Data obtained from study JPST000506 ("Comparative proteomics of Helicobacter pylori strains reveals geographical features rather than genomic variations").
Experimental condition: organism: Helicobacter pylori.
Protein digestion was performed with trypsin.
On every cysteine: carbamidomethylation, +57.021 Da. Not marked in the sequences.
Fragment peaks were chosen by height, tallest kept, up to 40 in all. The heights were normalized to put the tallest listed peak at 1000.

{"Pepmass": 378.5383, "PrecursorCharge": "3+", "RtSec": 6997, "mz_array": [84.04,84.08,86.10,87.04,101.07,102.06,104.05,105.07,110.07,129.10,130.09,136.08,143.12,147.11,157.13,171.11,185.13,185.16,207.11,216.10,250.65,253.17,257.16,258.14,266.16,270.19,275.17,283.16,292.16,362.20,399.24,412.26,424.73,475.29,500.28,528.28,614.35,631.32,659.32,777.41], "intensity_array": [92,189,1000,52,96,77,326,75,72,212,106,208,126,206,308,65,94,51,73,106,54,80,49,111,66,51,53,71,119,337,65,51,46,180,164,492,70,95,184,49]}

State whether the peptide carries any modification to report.
No reportable modification.

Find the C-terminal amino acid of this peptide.
Lysine (K)

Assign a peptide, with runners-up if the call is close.
IREEMLSQK
Confidence: 99%

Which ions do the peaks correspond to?
84.04 [imm(E-H2O)], 84.08 [imm(K-NH3)], 86.10 [imm(L/I)], 101.07 [imm(Q)], 102.06 [imm(E)], 104.05 [imm(M)], 129.10 [y1-H2O], 130.09 [y1-NH3], 147.11 [y1], 216.10 [int. SQ], 253.17 [b2-NH3], 257.16 [y2-H2O], 258.14 [y2-NH3], 270.19 [b2], 275.17 [y2], 362.20 [y3], 399.24 [b3], 475.29 [y4], 500.28 [a4], 528.28 [b4], 631.32 [a5], 659.32 [b5]

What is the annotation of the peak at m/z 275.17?
At m/z 275.17 the ion is y2, which denotes the last 2 residues (QK), charge 1+.

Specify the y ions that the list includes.
y1, y2, y3 and y4.